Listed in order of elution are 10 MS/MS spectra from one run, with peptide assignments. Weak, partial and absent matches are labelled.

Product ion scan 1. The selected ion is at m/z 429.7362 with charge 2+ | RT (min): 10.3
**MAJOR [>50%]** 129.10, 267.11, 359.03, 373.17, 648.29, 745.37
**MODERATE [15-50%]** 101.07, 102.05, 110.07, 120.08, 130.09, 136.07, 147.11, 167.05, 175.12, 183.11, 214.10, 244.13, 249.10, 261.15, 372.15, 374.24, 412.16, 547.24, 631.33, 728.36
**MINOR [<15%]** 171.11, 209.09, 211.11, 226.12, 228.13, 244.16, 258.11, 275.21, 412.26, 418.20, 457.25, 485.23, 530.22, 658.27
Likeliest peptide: INEQINK
Match confidence: 80%
Neutral mass: 857.458 Da
Annotated peaks: y(1) +K at 147.11; y(2) +N at 261.15; y(3) +I at 374.24; y(5) +EQ at 631.33; y(6) +N at 745.37; b(2) +IN at 228.13; b(4) +EQ at 485.23; y(1)-H2O at 129.10; y(1)-NH3 at 130.09; y(2)-NH3 at 244.13; y(6)-NH3 at 728.36; b(2)-NH3 at 211.11; int NEQ at 372.15; Imm-Q at 101.07; Imm-E at 102.05

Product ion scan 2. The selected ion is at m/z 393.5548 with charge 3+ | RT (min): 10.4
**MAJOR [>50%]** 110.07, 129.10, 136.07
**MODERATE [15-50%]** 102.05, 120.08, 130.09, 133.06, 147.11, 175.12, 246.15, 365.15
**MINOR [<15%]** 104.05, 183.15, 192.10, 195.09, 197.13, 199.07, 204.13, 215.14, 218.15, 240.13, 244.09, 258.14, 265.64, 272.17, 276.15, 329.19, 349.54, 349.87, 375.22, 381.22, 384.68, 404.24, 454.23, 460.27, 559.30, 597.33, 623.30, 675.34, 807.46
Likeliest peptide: DQKPLHAIEK
Match confidence: 95%
Modifications: none | Precursor error: -2.5 ppm | Intensity explained: 45% | Neutral mass: 1177.643 Da | Residues whose order the peaks leave open: D1-Q2, P4-L5, A7-I8
Annotated peaks: y(1) +K at 147.11; y(2) +E at 276.15; y(4) +AI at 460.27; y(5) +H at 597.33; y(7) +PL at 807.46; y(7)^2+ at 404.24; b(2) +DQ at 244.09; y(1)-H2O at 129.10; y(1)-NH3 at 130.09; y(2)-H2O at 258.14; Imm-E at 102.05; Imm-H at 110.07

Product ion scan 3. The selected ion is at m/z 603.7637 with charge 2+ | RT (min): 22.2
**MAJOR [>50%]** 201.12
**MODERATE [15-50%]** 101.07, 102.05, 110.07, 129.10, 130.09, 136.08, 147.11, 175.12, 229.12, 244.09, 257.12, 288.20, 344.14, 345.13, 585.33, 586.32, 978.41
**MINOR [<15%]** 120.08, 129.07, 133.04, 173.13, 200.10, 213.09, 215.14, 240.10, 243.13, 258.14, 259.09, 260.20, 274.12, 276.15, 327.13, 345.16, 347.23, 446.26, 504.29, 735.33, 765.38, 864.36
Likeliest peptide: DINEC[Carbamidomethyl]EGIEK
Match confidence: 90%
Modifications: carbamidomethylation on C5 | Precursor error: -8.8 ppm | Intensity explained: 44% | Neutral mass: 1205.513 Da | Residues whose order the peaks leave open: D1-I2, C5-E6, G7-I8
Annotated peaks: y(1) +K at 147.11; y(2) +E at 276.15; y(4) +GI at 446.26; y(6) +C[Carbamidomethyl]E at 735.33; y(7) +E at 864.36; y(8) +N at 978.41; b(2) +DI at 229.12; y(1)-H2O at 129.10; y(1)-NH3 at 130.09; y(2)-H2O at 258.14; a(2) at 201.12; Imm-E at 102.05; Imm-C(cam) at 133.04

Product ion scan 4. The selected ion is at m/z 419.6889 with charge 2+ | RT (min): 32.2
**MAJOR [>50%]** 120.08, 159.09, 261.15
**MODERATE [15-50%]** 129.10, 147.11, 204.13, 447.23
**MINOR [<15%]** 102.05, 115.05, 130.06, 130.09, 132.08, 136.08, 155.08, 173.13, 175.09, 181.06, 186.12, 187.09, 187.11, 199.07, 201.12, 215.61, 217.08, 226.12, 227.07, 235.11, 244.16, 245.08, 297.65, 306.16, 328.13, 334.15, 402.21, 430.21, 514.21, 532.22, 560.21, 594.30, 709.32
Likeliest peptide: EDFWGGK
Match confidence: 95%
Modifications: none | Precursor error: -2.9 ppm | Intensity explained: 86% | Neutral mass: 837.363 Da | Residues whose order the peaks leave open: none
Annotated peaks: y(1) +K at 147.11; y(2) +G at 204.13; y(3) +G at 261.15; y(4) +W at 447.23; y(5) +F at 594.30; y(5)^2+ at 297.65; y(6) +D at 709.32; b(2) +ED at 245.08; y(1)-H2O at 129.10; y(1)-NH3 at 130.09; y(2)-H2O at 186.12; y(2)-NH3 at 187.11; y(4)-NH3 at 430.21; y(4)-NH3^2+ at 215.61; b(2)-H2O at 227.07; b(4)-H2O at 560.21; a(1) at 102.05; a(2) at 217.08; int GG at 115.05; int FW-CO at 306.16; int FW at 334.15; Imm-F at 120.08; Imm-W at 159.09

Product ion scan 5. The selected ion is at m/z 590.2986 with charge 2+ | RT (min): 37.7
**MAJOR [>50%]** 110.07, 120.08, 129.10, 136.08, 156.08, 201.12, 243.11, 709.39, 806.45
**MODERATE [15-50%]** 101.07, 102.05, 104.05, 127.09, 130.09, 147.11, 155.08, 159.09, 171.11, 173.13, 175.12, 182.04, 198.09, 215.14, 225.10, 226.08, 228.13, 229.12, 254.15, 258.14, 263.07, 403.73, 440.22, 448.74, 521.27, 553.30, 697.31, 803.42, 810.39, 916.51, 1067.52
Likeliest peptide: not identified
Neutral mass: 1178.583 Da

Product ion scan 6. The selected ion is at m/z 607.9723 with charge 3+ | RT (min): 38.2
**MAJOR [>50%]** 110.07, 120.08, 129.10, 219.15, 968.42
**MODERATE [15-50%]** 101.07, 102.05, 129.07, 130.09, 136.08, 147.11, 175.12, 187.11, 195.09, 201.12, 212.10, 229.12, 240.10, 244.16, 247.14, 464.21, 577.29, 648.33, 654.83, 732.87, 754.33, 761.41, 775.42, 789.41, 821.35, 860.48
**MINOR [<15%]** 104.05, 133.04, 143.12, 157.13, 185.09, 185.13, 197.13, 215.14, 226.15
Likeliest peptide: unidentified
Neutral mass: 1820.895 Da

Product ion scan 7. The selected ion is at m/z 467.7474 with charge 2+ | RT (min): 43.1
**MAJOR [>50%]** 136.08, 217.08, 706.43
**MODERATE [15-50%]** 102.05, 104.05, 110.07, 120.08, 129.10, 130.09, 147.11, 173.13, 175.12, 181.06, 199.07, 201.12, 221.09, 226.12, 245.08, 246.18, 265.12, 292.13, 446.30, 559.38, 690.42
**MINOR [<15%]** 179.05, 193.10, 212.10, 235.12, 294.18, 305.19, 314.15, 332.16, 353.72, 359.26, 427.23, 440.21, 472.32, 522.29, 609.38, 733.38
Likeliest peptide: DEMLSIVK
Match confidence: 98%
Modifications: none | Precursor error: -4.1 ppm | Intensity explained: 43% | Neutral mass: 933.480 Da | Residues whose order the peaks leave open: D1-E2
Annotated peaks: y(1) +K at 147.11; y(2) +V at 246.18; y(3) +I at 359.26; y(4) +S at 446.30; y(5) +L at 559.38; y(6) +M at 690.42; b(2) +DE at 245.08; y(1)-H2O at 129.10; y(1)-NH3 at 130.09; a(2) at 217.08; int MLS-H2O at 314.15; int MLS at 332.16; Imm-E at 102.05; Imm-M at 104.05

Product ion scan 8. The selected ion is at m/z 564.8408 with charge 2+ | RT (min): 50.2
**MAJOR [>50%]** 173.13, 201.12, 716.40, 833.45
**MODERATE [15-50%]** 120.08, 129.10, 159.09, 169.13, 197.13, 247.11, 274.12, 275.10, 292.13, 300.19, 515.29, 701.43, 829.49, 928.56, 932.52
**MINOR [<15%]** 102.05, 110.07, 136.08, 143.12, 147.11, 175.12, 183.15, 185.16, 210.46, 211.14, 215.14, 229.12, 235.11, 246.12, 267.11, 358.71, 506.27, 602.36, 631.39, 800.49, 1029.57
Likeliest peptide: unknown
Neutral mass: 1127.667 Da

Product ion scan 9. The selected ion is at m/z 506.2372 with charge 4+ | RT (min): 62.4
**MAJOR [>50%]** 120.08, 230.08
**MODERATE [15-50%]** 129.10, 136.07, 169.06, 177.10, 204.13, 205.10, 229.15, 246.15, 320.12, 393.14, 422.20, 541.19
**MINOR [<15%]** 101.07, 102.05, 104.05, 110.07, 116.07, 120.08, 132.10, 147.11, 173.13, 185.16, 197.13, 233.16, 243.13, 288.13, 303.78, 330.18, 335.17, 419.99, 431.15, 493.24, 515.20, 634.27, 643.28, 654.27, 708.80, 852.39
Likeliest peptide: no reliable match
Neutral mass: 2020.920 Da

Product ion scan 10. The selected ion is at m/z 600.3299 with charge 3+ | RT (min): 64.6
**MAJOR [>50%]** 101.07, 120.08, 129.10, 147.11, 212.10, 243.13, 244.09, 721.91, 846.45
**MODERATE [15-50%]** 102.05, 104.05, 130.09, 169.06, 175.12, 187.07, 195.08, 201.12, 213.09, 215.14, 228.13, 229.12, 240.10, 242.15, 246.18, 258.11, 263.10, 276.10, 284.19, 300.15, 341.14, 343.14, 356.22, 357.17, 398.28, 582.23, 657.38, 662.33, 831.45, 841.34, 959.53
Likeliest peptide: no reliable match
Neutral mass: 1797.968 Da

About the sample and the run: Source species: Actinia fragacea. Recorded for this sample: extract: SDT buffer protein extract, trypsin digest. The peptides come from proteins digested with trypsin. The instrument in this experiment was Q Exactive HF; ions were fragmented by HCD.